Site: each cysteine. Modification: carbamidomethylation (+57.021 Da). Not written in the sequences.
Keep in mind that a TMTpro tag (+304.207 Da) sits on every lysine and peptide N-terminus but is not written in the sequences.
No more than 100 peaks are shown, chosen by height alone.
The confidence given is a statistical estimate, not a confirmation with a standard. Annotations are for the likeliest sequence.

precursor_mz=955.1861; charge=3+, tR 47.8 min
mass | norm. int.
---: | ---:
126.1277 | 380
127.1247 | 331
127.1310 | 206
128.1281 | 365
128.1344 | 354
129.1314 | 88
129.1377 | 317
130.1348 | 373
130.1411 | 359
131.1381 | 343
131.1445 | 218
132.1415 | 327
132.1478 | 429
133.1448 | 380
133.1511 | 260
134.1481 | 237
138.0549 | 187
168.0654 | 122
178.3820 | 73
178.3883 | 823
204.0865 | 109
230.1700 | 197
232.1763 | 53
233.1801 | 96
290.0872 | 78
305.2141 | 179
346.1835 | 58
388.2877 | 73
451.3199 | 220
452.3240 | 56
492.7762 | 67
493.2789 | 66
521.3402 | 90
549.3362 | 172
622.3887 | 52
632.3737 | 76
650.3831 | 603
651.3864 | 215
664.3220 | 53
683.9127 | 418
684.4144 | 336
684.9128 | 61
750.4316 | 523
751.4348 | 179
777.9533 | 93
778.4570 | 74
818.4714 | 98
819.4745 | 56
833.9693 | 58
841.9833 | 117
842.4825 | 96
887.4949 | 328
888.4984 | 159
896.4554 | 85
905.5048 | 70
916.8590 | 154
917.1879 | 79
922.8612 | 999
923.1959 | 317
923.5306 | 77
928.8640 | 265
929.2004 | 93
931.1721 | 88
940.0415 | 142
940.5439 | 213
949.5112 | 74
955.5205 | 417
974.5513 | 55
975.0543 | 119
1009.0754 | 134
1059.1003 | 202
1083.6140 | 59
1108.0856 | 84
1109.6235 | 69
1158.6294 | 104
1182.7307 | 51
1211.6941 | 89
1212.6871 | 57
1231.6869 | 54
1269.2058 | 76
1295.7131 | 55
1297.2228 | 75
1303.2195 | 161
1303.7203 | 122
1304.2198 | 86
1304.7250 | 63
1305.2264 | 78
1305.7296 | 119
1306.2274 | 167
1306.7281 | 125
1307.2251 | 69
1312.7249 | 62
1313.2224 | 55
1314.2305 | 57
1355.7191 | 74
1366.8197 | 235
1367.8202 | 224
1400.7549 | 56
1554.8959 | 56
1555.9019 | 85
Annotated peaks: 126.1277 is reporter ion | 127.1247 is reporter ion | 127.1310 is reporter ion | 128.1281 is reporter ion | 128.1344 is reporter ion | 129.1314 is reporter ion | 129.1377 is reporter ion | 130.1348 is reporter ion | 130.1411 is reporter ion | 131.1381 is reporter ion | 131.1445 is reporter ion | 132.1415 is reporter ion | 132.1478 is reporter ion | 133.1448 is reporter ion | 133.1511 is reporter ion | 134.1481 is reporter ion | 305.2141 is tag ion | 451.3199 is y1 | 452.3240 is y1 13C | 521.3402 is a2 | 549.3362 is b2 | 622.3887 is a3 | 632.3737 is b3-18 | 650.3831 is b3 | 651.3864 is b3 13C | 683.9127 is y7^2 | 684.4144 is y7^2 13C | 684.9128 is y7^2 13C2 | 750.4316 is y4 | 751.4348 is y4 13C | 777.9533 is y9^2 | 778.4570 is y9^2 13C | 818.4714 is b5 | 819.4745 is b5 13C | 841.9833 is y10^2 | 842.4825 is y10^2 13C | 887.4949 is b6-98 | 888.4984 is b6-98 13C | 940.0415 is y12^2 | 940.5439 is y12^2 13C | 949.5112 is precursor-17^3 | 974.5513 is y13-98^2 | 975.0543 is y13-98^2 13C | 1083.6140 is b8-98 | 1182.7307 is y5 | 1366.8197 is y7 | 1367.8202 is y7 13C | 1554.8959 is y9 | 1555.9019 is y9 13C
Candidate: PFTPAS(ph)PVQSTPSKPSDK (confidence 0.99)
Modified residues: phosphorylation on S6; Elemental formula: C107[13C]21H207N24[15N]6O40P; Mass error: +0.5 ppm; Backbone bonds with an ion: 10 of 17; Residues the ladder does not order: P1-F2, P4-A5, P7-V8, S10-T11, P12-S13, P15-D17

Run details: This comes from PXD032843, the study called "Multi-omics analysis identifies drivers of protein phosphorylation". Organism: Mus musculus. Recorded for this sample: strain: Collaborative Cross strains (mixed in multiplex); material: kidney; treatment: fasted 6 hours; extract: Fe-NTA phosphopeptide enrichment; multiplexed samples: male and female mice of 58 Collaborative Cross strains plus pooled reference. Protein cleavage by Lys-C. Dissociation method: HCD.